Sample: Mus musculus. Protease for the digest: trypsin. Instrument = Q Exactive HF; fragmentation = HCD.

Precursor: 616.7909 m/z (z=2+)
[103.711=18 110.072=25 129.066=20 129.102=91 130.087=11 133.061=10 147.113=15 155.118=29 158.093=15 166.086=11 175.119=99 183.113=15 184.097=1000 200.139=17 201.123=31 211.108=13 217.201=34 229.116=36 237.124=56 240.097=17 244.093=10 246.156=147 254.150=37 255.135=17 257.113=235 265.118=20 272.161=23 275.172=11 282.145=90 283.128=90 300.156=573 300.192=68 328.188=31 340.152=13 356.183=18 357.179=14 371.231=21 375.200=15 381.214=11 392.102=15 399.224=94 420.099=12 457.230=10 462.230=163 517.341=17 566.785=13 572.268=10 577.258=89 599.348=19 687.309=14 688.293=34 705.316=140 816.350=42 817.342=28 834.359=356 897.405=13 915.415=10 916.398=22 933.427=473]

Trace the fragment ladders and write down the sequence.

Precursor: m/z 616.7909; charge: 2+; neutral mass: 1231.567 Da.

From a start of water plus a proton (19.018), the y ions read from the C-terminal end:
y1 175.119: +156.101 = R
y2 246.156: +71.037 = A
y3 375.200: +129.044 = E
y4 462.230: +87.030 = S
y5 577.258: +115.028 = D
y6 705.316: +128.058 = Q
y7 834.359: +129.043 = E
y8 933.427: +99.068 = V
From: last y ion; to: whole peptide (MH+); difference: 299.15 = a gap that could be L/I + W

Starting from a proton (1.007), the b series reads from the N-terminus:
b2 300.156: +299.149 = a gap that could be L/I + W
b3 399.224: +99.068 = V

Together the steps give [299.149]VEQDSEAR, with each open stretch written as its mass.

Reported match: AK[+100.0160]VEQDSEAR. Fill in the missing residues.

299.149 = AK[+100.0160] (calculated 299.148)
The whole peptide comes to 1231.568 Da, against 1231.567 measured.

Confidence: 99%
Ions assigned: 300.156: b2, 933.427: y8, 834.359: y7, 462.230: y4, 246.156: y2, 705.316: y6, 175.119: y1, 399.224: b3, 283.128: b2-NH3, 282.145: b2-H2O, 577.258: y5, 300.192: internal K[+100.0160]V-CO, 816.350: y7-H2O, 229.116: internal VE, 688.293: y6-NH3, 201.123: internal VE-CO, 328.188: internal K[+100.0160]V, 272.161: a2, 916.398: y8-NH3, 371.231: a3, 375.200: y3, 158.093: y1-NH3, 357.179: internal VEQ, 687.309: y6-H2O, 211.108: internal VE-H2O, 381.214: b3-H2O, 457.230: internal K[+100.0160]VE, 915.415: y8-H2O, 244.093: internal QD, 572.268: y9-H2O++